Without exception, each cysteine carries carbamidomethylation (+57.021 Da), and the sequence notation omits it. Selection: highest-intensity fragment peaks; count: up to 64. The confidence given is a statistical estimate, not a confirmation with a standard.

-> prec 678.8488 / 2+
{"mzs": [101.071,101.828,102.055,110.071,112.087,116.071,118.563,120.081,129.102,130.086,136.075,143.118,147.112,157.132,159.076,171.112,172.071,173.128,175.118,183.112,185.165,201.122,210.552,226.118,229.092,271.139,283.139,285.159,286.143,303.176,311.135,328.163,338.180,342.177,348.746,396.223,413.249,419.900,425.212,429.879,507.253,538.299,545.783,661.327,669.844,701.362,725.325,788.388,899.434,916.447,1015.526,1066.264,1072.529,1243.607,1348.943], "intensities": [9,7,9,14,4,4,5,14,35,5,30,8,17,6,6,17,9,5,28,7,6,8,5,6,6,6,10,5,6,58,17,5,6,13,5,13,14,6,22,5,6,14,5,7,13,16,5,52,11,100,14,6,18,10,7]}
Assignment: LGNGVQSYISYR - very strong, 99%
Modifications: none; Bond coverage: 11 of 11; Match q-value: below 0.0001; Order not shown by the fragments: none
Identified fragments:
- 916.447: y7+
- 788.388: y6+
- 136.075: immonium Y
- 175.118: y1+
- 425.212: y3+
- 1072.529: y9+
- 171.112: b2+
- 701.362: y5+
- 538.299: y4+
- 1015.526: y8+
- 669.844: precursor-H2O++
- 342.177: b4+
- 899.434: y7-NH3+
- 1243.607: y11+
- 172.071: int(GN)
- 101.071: immonium Q
- 143.118: a2+
- 201.122: int(IS)
- 183.112: int(IS-H2O)
- 271.139: int(NGV)
- 338.180: y2+
- 229.092: int(GNG)
- 328.163: int(GNGV)
- 173.128: int(IS-CO)
- 285.159: b3+
- 112.087: immonium R-NH3

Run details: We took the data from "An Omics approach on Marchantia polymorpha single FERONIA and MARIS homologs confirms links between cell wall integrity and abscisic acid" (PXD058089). The sample under study is from Marchantia polymorpha. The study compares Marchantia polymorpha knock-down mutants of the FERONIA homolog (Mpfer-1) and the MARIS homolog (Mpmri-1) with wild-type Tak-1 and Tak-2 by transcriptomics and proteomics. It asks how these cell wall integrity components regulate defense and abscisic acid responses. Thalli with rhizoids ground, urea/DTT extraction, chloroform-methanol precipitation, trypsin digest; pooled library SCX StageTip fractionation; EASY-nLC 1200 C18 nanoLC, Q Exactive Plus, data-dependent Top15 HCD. Experimental condition: run type: fraction series; material: thallus with rhizoids; pooled conditions: Tak-1, Tak-2, Mpfer-1, Mpmri-1; extract: strong cation exchange fractionation; fraction: SCX fraction 8. The proteins underwent trypsin digestion. Acquired on Q Exactive Plus with HCD.